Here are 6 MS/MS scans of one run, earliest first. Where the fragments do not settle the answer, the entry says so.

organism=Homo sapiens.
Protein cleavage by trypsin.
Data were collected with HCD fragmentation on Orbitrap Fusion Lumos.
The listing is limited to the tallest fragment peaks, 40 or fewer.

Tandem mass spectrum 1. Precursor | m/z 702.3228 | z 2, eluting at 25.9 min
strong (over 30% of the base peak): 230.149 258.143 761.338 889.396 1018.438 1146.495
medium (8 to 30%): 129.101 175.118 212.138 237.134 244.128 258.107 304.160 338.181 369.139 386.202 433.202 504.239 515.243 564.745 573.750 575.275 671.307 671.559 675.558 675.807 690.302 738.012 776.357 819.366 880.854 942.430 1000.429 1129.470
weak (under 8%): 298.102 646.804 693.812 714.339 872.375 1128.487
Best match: [Carbamidomethyl]-SLQEQADAAEER, probability 55%
Ion assignments: 175.118 y1; 230.149 a2; 258.107 int QE; 258.143 b2; 304.160 y2; 386.202 b3; 433.202 y3; 504.239 y4; 515.243 b4; 564.745 y10-H2O++; 573.750 y10++; 575.275 y5; 690.302 y6; 693.812 parent-NH3++; 714.339 b6; 761.338 y7; 872.375 y8-NH3; 889.396 y8; 1000.429 y9-H2O; 1018.438 y9; 1128.487 y10-H2O; 1129.470 y10-NH3; 1146.495 y10

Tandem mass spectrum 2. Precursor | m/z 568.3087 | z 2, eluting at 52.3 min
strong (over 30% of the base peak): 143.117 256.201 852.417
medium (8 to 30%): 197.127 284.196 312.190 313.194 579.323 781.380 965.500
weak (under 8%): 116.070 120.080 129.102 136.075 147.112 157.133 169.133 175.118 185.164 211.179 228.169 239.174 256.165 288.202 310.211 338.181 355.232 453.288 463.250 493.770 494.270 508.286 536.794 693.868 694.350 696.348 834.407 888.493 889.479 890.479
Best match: [Carbamidomethyl]-LLASDAGLYR, probability 85%
Modified residues: carbamidomethylation on the N-terminus | Theoretical neutral mass: 1134.6033 Da | Protein match: Versican core protein (VCAN, P13611)
Ion assignments: 136.075 immonium Y; 143.117 a1; 175.118 y1; 256.201 a2; 284.196 b2; 338.181 y2; 355.232 b3; 508.286 y4; 579.323 y5; 694.350 y6; 781.380 y7; 834.407 y8-H2O; 852.417 y8; 965.500 y9

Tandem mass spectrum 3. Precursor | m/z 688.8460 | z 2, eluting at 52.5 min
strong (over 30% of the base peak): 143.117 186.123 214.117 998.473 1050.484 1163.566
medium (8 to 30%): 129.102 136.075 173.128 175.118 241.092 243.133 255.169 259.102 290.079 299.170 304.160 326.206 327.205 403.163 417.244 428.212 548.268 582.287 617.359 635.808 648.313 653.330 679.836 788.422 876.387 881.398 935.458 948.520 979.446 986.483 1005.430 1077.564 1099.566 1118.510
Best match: [Carbamidomethyl]-GVIDM[Oxidation]GNSLIER, probability 65%
Ion assignments: 175.118 y1; 186.123 a2; 214.117 b2; 241.092 int GNS-H2O; 243.133 int IE; 259.102 int GNS; 304.160 y2; 327.205 b3; 417.244 y3; 582.287 y10++; 617.359 y5; 679.836 parent-H2O++; 788.422 y7; 935.458 y8; 986.483 y9-CH4SO; 1050.484 y9; 1099.566 y10-CH4SO; 1163.566 y10

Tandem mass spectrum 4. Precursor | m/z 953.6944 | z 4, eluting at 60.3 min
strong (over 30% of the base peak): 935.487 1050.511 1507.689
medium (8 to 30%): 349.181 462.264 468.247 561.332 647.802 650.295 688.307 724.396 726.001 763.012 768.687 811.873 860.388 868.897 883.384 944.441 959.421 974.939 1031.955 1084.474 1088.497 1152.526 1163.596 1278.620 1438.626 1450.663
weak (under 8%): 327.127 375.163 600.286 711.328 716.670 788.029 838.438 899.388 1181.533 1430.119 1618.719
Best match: HGGYK[Carboxymethyl]PSDEHKTDLNPDNLQGGDDLDPNYVLSSR, probability 15%; alternatively HGGYKPSDEHK[Carboxymethyl]TDLNPDNLQGGDDLDPNYVLSSR, probability 15%
The site of the modification is ambiguous.
Ion assignments under the best match: 327.127 int NPD; 349.181 y3; 375.163 int PNY; 462.264 y4; 468.247 y8++; 561.332 y5; 724.396 y6; 788.029 b21+++; 838.438 y7; 860.388 b15-H2O++; 935.487 y8; 1050.511 y9; 1084.474 b29+++; 1163.596 y10; 1181.533 b21++; 1278.620 y11; 1430.119 b26-H2O++; 1450.663 y13; 1507.689 y14; 1618.719 y15-NH3

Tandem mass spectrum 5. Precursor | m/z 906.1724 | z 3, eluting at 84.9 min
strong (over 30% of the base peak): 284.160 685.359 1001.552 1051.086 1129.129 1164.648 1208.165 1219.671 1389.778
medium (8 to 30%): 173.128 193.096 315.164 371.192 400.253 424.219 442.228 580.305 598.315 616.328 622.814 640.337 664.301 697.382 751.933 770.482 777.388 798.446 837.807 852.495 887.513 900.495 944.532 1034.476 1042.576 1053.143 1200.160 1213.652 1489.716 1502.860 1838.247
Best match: TSLSAK[Formyl]VNNASLIGLGYTQTLRPGVK, probability 40%
Ion assignments: 284.160 b3-H2O; 315.164 int SAK[Formyl]; 371.192 b4-H2O; 400.253 y4; 442.228 b5-H2O; 598.315 b6-H2O; 616.328 b6; 697.382 b7-H2O; 751.933 y14++; 770.482 y7; 887.513 y17++; 900.495 parent-NH3+++; 944.532 y18++; 1001.552 y19++; 1042.576 y20-NH3++; 1051.086 y20++; 1129.129 y21++; 1164.648 y22++; 1208.165 y23++; 1219.671 y11; 1389.778 y13; 1502.860 y14

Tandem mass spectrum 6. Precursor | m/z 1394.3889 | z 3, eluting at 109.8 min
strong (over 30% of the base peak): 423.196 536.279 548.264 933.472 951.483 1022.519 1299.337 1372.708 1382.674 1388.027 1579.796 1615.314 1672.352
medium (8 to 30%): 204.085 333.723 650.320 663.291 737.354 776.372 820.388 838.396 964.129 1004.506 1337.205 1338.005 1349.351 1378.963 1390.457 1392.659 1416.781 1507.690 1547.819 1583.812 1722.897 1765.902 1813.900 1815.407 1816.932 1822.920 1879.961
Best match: AVDHINSTIAPALISSGLSVVEQEKLDNLM[Oxidation]LELDGTENK isolated at M+1, probability 90%
Modified residues: oxidation on M30 | Theoretical neutral mass: 4179.1257 Da | Protein match: Gamma-enolase (ENO2, P09104)
Ion assignments: 423.196 b4; 536.279 b5; 548.264 y5; 650.320 b6; 663.291 y6; 737.354 b7; 776.372 y7; 820.388 b8-H2O; 838.396 b8; 933.472 b9-H2O; 951.483 b9; 1004.506 b10-H2O; 1022.519 b10; 1372.708 parent-CH4SO+++; 1382.674 y25++; 1388.027 parent-H2O+++; 1392.659 y12; 1416.781 b14; 1507.690 y13; 1579.796 y29++; 1615.314 y30++; 1765.902 y33++; 1813.900 y34-H2O++; 1816.932 b34++; 1822.920 y34++